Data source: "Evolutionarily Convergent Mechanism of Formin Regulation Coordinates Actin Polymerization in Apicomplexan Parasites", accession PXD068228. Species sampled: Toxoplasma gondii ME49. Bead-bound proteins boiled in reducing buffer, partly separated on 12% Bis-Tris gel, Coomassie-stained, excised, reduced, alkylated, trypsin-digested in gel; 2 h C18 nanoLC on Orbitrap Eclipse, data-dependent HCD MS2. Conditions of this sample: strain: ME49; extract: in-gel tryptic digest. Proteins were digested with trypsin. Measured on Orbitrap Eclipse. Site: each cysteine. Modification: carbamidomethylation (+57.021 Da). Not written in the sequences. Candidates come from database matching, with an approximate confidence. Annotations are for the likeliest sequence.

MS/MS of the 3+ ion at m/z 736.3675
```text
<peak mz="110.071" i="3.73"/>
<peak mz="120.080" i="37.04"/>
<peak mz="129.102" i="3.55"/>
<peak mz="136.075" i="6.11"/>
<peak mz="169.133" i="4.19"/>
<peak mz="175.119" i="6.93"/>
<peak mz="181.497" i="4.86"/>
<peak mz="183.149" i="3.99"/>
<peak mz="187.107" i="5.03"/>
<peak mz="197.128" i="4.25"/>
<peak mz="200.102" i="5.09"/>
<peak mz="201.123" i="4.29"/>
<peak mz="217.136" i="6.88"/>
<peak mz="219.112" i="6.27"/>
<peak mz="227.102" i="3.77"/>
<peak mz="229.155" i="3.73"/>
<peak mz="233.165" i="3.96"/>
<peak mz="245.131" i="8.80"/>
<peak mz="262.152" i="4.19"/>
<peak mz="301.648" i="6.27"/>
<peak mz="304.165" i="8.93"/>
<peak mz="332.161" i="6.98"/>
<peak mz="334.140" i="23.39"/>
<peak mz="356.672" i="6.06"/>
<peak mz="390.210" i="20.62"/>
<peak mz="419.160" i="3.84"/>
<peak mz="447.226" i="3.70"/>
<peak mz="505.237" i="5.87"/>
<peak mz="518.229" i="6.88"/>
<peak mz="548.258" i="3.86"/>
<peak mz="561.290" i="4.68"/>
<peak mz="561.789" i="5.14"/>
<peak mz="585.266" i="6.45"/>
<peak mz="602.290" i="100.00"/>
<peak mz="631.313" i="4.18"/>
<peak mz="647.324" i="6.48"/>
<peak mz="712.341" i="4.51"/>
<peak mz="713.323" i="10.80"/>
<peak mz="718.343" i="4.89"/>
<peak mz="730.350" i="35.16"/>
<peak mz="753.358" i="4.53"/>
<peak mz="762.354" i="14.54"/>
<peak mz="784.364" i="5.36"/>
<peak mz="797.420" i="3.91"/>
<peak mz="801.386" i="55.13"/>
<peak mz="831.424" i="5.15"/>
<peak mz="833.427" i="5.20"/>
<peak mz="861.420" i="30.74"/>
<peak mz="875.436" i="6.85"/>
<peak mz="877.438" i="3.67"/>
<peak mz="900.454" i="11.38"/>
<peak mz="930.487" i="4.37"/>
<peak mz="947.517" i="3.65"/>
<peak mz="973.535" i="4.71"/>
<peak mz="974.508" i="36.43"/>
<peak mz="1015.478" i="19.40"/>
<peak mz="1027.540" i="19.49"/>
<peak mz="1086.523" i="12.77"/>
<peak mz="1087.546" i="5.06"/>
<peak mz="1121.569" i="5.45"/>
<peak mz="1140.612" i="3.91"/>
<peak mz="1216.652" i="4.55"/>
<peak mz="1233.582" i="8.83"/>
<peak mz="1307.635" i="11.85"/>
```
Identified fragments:
- 175.12: y1
- 262.15: y2
- 390.21: y3
- 505.24: y4
- 602.29: y5
- 301.65: y5++
- 730.35: y6
- 801.39: y7
- 900.45: y8
- 1015.48: y9
- 1086.52: y10
- 1233.58: y11
- 245.13: b2
- 548.26: b5
- 647.32: b6
- 762.35: b7
- 861.42: b8
- 974.51: b9
- 1121.57: b10
- 1307.64: b12
- 585.27: y5-NH3
- 712.34: y6-H2O
- 713.32: y6-NH3
- 356.67: y6-H2O++
- 784.36: y7-NH3
- 797.42: b8-CH4SO
- 217.14: a2
- 833.43: a8
- 200.10: internal AQ
- 219.11: internal FA
- 334.14: internal FAD
- 419.16: internal GM(ox)VD
- 447.23: internal IFAD
- 120.08: imm F
Candidate: MLVGM(ox)VDVIFADVAQPDQSR (fairly confident, 95%)
PTMs: oxidation on M5; Formula: C95H155N25O31S2; Precursor error: +2.0 ppm; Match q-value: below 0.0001; From protein: rRNA 2'-O-methyltransferase fibrillarin (TGME49_311430, A0A125YVR6); Protein positions: 209-228; Organism: Toxoplasma gondii; Stretches of unproven order: M1-L2, V3-M5